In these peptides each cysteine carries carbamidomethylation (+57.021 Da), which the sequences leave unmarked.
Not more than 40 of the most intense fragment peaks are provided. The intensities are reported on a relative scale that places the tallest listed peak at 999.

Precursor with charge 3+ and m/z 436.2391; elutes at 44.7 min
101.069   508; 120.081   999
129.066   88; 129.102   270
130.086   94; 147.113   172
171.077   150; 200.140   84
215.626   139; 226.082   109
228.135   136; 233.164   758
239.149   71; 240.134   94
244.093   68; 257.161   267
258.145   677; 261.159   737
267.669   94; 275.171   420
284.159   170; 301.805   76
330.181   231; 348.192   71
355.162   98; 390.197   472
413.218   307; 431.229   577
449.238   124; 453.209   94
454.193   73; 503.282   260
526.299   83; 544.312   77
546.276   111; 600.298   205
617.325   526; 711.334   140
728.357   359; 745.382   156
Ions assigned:
- 147.113: y1
- 275.171: y2
- 390.197: y3
- 503.282: y4
- 617.325: y5
- 745.382: y6
- 261.159: b2
- 348.192: b3
- 449.238: b4
- 129.102: y1-H2O
- 130.086: y1-NH3
- 257.161: y2-H2O
- 258.145: y2-NH3
- 600.298: y5-NH3
- 728.357: y6-NH3
- 330.181: b3-H2O
- 431.229: b4-H2O
- 544.312: b5-H2O
- 233.164: a2
- 200.140: int NL-CO
- 228.135: int NL
- 244.093: int DQ
- 120.081: imm(F)
Ranking:
* FLSTIQNLDQK	99%
Monoisotopic mass: 1305.6929 Da
Precursor error: +2.0 ppm
Matched intensity: 76%
Bonds covered: 9 of 10
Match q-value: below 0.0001
Organism: Sordaria macrospora

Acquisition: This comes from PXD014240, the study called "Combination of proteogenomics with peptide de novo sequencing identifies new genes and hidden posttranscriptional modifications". Sample origin: Sordaria macrospora. Conditions of this sample: strain: R19027 (wild type); genotype: wild type; genome: PRJNA391581; material: mycelium; time: 7 days; medium: BMM liquid medium; method: trypsin digestion, pH 8. The protease here was trypsin.